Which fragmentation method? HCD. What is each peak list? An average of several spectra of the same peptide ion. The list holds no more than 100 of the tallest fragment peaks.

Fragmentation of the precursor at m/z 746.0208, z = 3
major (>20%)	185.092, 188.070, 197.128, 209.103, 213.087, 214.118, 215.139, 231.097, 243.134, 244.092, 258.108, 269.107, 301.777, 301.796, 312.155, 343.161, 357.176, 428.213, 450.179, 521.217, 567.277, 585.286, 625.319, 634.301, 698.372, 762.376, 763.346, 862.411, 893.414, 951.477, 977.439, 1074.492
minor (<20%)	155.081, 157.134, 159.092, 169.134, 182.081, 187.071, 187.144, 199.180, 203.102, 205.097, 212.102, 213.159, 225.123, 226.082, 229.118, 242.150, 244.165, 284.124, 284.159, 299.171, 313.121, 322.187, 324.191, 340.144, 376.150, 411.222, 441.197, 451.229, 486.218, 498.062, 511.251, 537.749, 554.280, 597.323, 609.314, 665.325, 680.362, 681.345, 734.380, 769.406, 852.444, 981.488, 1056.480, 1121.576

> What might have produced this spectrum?
EIVNEIATEYPDVELAHMY [near certain]

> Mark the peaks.
182.081 is y1, 215.139 is a2, 225.123 is b2-H2O, 243.134 is b2, 312.155 is int PDV, 313.121 is y2, 322.187 is int LAH, 324.191 is b3-H2O, 340.144 is int AHM, 343.161 is int VNE, 357.176 is int NEI, 376.150 is int YPD, 428.213 is int NEIA, 441.197 is int PDVE, 450.179 is y3, 451.229 is int ELAH, 521.217 is y4, 537.749 is y9 2+, 554.280 is int PDVEL, 567.277 is b5-H2O, 585.286 is b5, 625.319 is int PDVELA, 634.301 is y5, 680.362 is b6-H2O, 681.345 is b6-NH3, 698.372 is b6, 763.346 is y6, 769.406 is b7, 852.444 is b8-H2O, 862.411 is y7, 977.439 is y8, 981.488 is b9-H2O, 1056.480 is y9-H2O, 1074.492 is y9

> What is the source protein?
3-isopropylmalate dehydrogenase (leuB, P30125), residues 207 to 225.

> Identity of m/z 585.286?
The m/z 585.286 peak is b5, meaning the first 5 residues (EIVNE), charge 1+.

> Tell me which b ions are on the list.
b2, b5, b6 and b7.

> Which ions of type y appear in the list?
y1, y2, y3, y4, y5, y6, y7, y8 and y9.